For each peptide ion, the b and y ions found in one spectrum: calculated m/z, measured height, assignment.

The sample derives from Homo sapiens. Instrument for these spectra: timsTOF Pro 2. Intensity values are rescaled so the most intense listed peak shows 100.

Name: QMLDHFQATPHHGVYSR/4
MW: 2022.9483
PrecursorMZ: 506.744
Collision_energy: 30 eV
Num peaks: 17
359.685 100 y6++
428.215 18 y7++
476.741 18 y8++
524.283 13 y4
527.265 24 y9++
562.783 11 y10++
581.304 34 y5
585.274 21 b10++
625.276 11 b5
626.813 18 y11++
718.363 51 y6
772.345 20 b6
826.390 11 y14++
855.422 12 y7
952.475 12 y8
1053.522 12 y9
1124.560 9 y10

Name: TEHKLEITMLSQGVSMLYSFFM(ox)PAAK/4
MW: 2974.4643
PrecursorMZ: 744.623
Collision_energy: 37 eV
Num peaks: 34
218.150 46 y2
340.675 63 y6++
386.240 33 y4
414.210 5 y7++
476.759 56 b8++
496.251 46 b4
533.275 35 y5
539.257 69 y9++
542.279 55 b9++
598.821 42 b10++
609.336 52 b5
642.337 56 b11++
680.344 26 y6
706.366 54 b12++
734.877 50 b13++
738.378 34 b6
784.411 74 b14++
827.412 100 y7
827.927 48 b15++
851.462 47 b7
893.447 79 b16++
914.444 32 y8
946.968 45 y17++
949.989 45 b17++
952.510 29 b8
1031.521 14 b18++
1077.507 37 y9
1083.550 47 b9
1190.591 28 y10
1196.634 37 b10
1283.666 47 b11
1321.632 20 y11
1411.725 30 b12
1468.746 5 b13

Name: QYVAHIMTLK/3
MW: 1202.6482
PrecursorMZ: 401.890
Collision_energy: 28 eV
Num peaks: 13
292.129 63 b2
361.245 62 y3
371.718 44 y6++
391.198 55 b3
407.236 76 y7++
456.770 70 y8++
492.285 40 y4
538.302 86 y9++
605.369 56 y5
712.378 75 b6
742.428 100 y6
813.465 49 y7
912.534 15 y8

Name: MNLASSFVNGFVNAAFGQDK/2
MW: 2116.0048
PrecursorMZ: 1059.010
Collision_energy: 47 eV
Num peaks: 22
359.175 40 b3
430.212 60 b4
447.220 19 y4
517.244 73 b5
594.288 67 y5
604.276 37 b6
665.325 41 y6
736.362 31 y7
751.344 59 b7
850.405 100 y8
850.413 67 b8
949.474 50 y9
964.456 52 b9
1021.477 31 b10
1096.542 35 y10
1153.564 38 y11
1267.607 38 y12
1267.614 73 b12
1366.675 21 y13
1513.743 32 y14
1600.775 51 y15
1687.807 42 y16

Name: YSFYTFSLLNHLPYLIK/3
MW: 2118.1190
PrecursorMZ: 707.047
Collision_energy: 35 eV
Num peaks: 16
260.197 38 y2
398.171 74 b3
633.397 62 y5
655.895 61 y11++
662.282 44 b5
729.429 64 y12++
743.872 100 b12++
746.481 38 y6
779.953 54 y13++
861.485 100 y14++
873.930 58 b14++
883.540 32 y7
935.019 34 y15++
978.535 41 y16++
997.583 30 y8
1310.783 33 y11